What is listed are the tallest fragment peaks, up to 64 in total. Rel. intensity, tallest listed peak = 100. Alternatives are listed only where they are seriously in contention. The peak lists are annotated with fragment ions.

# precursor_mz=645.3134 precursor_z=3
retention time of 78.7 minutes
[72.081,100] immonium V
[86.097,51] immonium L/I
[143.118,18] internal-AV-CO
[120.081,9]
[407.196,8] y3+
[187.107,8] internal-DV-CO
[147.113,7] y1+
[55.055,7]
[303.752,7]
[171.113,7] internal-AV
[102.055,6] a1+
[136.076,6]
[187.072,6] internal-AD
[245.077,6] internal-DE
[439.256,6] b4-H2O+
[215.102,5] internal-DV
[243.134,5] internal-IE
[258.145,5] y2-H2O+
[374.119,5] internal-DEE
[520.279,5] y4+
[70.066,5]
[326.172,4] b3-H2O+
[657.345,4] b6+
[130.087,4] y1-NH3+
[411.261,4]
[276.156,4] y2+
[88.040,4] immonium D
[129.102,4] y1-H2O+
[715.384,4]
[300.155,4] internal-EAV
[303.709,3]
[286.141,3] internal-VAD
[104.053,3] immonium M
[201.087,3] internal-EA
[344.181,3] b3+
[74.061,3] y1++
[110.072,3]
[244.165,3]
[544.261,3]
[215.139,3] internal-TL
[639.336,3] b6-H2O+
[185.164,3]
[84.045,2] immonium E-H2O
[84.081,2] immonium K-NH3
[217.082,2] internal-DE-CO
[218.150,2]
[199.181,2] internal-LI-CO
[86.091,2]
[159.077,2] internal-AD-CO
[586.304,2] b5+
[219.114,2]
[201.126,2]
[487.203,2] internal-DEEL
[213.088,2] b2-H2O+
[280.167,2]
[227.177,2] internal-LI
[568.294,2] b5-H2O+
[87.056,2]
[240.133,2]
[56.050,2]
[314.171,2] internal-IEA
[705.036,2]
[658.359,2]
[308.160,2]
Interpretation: ETLIEAVADVDEELMEK (prob. 90%)
Mods: none | Chemical formula: C82H136N18O33S | Monoisotopic mass: 1932.9238 Da | Intensity explained: 81% | Cleavages seen: 7 of 16 | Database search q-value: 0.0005

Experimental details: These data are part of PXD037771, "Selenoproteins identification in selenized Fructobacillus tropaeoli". Biological source: Fructobacillus tropaeoli. The study examines how the lactic acid bacterium Fructobacillus tropaeoli CRL 2034 makes selenoproteins. Cells were grown with 0 or 5 ppm selenium, and their cell-free extracts were separated by size-exclusion chromatography with selenium detection by ICP-MS. The main selenium peak was then digested and analysed by shotgun proteomics. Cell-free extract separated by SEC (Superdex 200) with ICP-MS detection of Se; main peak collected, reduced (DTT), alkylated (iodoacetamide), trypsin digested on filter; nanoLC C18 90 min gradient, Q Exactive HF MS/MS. Conditions of this sample: strain: CRL 2034; material: cell-free extract; medium: MRSf; time: 24 h growth; extract: size-exclusion chromatography selenium peak fraction, trypsin digest. Protease used: trypsin. The instrument in this experiment was Q Exactive HF; ions were fragmented by HCD.